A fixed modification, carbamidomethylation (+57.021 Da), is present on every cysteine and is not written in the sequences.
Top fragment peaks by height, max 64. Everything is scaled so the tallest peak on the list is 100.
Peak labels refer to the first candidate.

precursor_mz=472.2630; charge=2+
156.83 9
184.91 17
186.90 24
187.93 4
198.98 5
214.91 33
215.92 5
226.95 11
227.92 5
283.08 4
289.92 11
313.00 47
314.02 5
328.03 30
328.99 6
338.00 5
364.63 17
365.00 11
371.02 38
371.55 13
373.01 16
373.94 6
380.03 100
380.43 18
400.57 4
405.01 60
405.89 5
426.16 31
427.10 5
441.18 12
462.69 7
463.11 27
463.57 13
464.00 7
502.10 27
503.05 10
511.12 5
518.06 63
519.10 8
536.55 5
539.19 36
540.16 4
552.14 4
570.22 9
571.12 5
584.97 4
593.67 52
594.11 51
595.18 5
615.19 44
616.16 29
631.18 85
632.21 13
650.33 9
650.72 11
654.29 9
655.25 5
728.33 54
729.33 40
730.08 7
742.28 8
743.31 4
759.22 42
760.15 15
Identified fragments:
y6^2+: 380.03
y5: 631.18
y4: 518.06
y3: 405.01
b3: 313.00
y6: 759.22
b5: 539.19
b4: 426.16
precursor-18^2+: 463.11
b2: 184.91
y6 isotope: 760.15
y5 isotope: 632.21
y2: 289.92
b6: 654.29
y6-17: 742.28
y4 isotope: 519.10
b6 isotope: 655.25
y3 isotope: 405.89
b4 isotope: 427.10
b5 isotope: 540.16
y6-17 isotope: 743.31
First choice: ALQLIDDR
Probability: 0.95
Not ruled out: none found
Modified residues: none | Elemental formula: C40H70N12O14 | Calculated monoisotopic mass: 942.5134 Da | Precursor error: -2.1 ppm | Share of listed intensity explained: 47% | Cleavages seen: 5 of 7 | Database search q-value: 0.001 | Residues the ladder does not order: A1-L2, D7-R8

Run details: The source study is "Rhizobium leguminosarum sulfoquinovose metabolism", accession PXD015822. The sample was prepared from Rhizobium cf. leguminosarum. Protein digestion was performed with trypsin. Data were collected with CID fragmentation on LTQ Orbitrap Elite. MS2 resolution: low (0.5 m/z tolerance).